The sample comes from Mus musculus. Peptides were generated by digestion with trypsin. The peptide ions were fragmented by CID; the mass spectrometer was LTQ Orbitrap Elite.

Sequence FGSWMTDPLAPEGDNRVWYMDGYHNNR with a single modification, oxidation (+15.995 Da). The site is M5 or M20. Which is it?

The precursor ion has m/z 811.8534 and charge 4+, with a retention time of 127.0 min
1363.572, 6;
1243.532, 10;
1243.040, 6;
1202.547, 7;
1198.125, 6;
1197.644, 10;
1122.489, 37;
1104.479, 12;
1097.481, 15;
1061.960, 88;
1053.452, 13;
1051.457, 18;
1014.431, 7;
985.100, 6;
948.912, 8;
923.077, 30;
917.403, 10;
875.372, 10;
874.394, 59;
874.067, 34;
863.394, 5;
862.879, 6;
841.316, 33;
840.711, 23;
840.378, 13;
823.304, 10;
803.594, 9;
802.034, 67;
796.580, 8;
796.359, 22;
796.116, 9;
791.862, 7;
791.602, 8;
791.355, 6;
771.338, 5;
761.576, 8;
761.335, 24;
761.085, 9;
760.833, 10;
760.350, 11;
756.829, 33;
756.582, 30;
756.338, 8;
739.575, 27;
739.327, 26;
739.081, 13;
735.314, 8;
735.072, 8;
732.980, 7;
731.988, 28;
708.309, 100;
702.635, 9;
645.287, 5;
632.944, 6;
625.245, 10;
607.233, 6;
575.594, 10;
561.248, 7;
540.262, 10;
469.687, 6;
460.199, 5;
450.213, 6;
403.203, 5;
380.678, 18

The site turns out to be M5: FGSWM[+15.9949]TDPLAPEGDNRVWYMDGYHNNR. M5 accounts for y17 3+ at 708.309, y20 3+ at 802.034 and y17 2+ at 1061.960, which M20 cannot do.

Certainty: confident
Marked peaks: {"y17 3+": 708.309, "y17 2+": 1061.960, "y20 3+": 802.034, "b10": 1122.489, "y22 3+": 874.067, "b7": 841.316, "y23 3+": 923.077, "y18 3+": 731.988, "y25 4+ M+2": 761.335, "y21 3+ M+1": 840.711, "y6 2+": 380.678, "b9": 1051.457, "y18 2+": 1097.481, "y21 3+": 840.378, "y17-NH3 2+": 1053.452, "b10-H2O": 1104.479, "y6": 760.350, "b21 2+ M+1": 1243.532, "y4": 540.262, "y7": 875.372, "b7-H2O": 823.304, "y13 3+": 575.594, "y25 4+": 760.833, "b5": 625.245, "y25 4+ M+1": 761.085, "y15 2+": 948.912, "b5-CH4SO": 561.248, "y20 2+": 1202.547, "b21 2+": 1243.040, "y15 3+": 632.944, "y24 3+": 985.100, "b5-H2O": 607.233, "y13 2+": 862.879, "y3": 403.203, "b4-H2O": 460.199}